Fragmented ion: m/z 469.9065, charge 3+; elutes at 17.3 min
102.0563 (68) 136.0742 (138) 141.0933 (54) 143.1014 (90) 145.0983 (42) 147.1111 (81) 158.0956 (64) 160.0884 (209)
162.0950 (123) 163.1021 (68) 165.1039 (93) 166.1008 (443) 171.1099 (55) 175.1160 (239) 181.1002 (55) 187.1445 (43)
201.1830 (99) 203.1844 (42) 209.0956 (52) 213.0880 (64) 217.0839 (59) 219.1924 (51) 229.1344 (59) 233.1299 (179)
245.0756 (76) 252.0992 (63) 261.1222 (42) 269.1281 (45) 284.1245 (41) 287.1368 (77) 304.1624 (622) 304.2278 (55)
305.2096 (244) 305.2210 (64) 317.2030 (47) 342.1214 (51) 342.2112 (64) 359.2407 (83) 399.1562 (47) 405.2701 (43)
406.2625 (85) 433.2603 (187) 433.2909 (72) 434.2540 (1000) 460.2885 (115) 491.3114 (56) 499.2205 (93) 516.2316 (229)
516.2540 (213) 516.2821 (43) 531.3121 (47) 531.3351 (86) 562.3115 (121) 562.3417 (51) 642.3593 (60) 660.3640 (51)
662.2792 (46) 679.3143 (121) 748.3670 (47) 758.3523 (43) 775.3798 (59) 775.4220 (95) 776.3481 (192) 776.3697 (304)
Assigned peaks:
175.12 y1 +R
304.16 y2 +E
516.23 y4 +PD
679.31 y5 +Y
776.35 y6 +P
434.25 b1 +(itraq8)-E
531.31 b2 +P
287.14 y2-NH3
499.22 y4-NH3
662.28 y5-NH3
758.35 y6-H2O
406.26 a1
102.06 imm. E
136.07 imm. Y
305.21 cleaved tag
Top hit: (itraq8)-EPTPYPDER
Assignment confidence: confident
Theoretical neutral mass: 1406.6985 Da
Bonds covered: 7 of 8
Source protein: Microtubule associated protein 1A (MAP1A, A0ABI7Z5R3)
Organism: Felis catus
Order taken from the database: P6-D7

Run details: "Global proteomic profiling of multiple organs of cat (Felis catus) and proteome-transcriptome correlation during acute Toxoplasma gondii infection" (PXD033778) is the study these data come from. Sampled organism(s): Felis catus. Recorded for this sample: time: 7 days post-infection. Cleavage enzyme: trypsin. MS/MS acquired on TripleTOF 5600.